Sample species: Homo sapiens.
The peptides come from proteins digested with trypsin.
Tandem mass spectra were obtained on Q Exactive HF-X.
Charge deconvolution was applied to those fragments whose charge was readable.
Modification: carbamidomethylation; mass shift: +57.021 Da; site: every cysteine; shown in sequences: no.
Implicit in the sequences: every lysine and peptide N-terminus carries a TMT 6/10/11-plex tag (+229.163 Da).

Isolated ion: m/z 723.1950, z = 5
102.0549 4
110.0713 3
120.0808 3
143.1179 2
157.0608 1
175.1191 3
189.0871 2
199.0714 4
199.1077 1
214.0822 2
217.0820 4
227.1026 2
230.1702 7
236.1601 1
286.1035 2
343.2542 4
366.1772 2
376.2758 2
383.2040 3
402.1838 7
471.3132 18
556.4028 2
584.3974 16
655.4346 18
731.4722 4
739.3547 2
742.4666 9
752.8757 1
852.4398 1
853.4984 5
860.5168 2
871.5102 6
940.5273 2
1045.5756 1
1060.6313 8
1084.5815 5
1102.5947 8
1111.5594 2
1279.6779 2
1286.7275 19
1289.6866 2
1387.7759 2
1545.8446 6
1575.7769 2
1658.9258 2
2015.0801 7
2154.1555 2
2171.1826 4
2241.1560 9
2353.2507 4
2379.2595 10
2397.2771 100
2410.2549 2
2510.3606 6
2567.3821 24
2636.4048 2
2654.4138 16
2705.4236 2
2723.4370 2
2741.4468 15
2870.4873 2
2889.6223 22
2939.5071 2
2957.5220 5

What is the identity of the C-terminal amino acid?
Arginine, i.e. R.

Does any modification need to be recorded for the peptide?
Negative.

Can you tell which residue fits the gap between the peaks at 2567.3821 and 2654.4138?
The separation is 87.0317, consistent with serine (S) at residue mass 87.0320.

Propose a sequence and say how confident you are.
IQIASESSGIPERPCVLTGTPESIEQAKR
Conf.: very high

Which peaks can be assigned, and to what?
175.1191 = y1; 731.4722 = y4; 860.5168 = y5; 1060.6313 = y7; 1286.7275 = y9; 1387.7759 = y10; 1545.8446 = y12; 1658.9258 = y13; 2015.0801 = y16; 2171.1826 = y17; 2397.2771 = y19; 2510.3606 = y20; 2567.3821 = y21; 2654.4138 = y22; 2741.4468 = y23; 2870.4873 = y24; 2957.5220 = y25; 343.2542 = b1; 471.3132 = b2; 584.3974 = b3; 655.4346 = b4; 742.4666 = b5; 871.5102 = b6; 1045.5756 = b8; 1102.5947 = b9; 1084.5815 = b18^2+; 2154.1555 = y17-NH3; 2379.2595 = y19-H2O; 2636.4048 = y22-H2O; 2723.4370 = y23-H2O; 2939.5071 = y25-H2O; 853.4984 = b6-H2O; 940.5273 = b7-H2O; 556.4028 = a3; 189.0871 = internal SE-CO; 199.0714 = internal SE-H2O; 199.1077 = internal TP; 217.0820 = internal SE; 227.1026 = internal PE; 383.2040 = internal PER; 739.3547 = internal PERPCV; 102.0549 = imm E; 230.1702 = intact tag

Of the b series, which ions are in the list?
b1, b2, b3, b4, b5, b6, b8, b9 and b18.

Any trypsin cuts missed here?
After K28; 1 in total.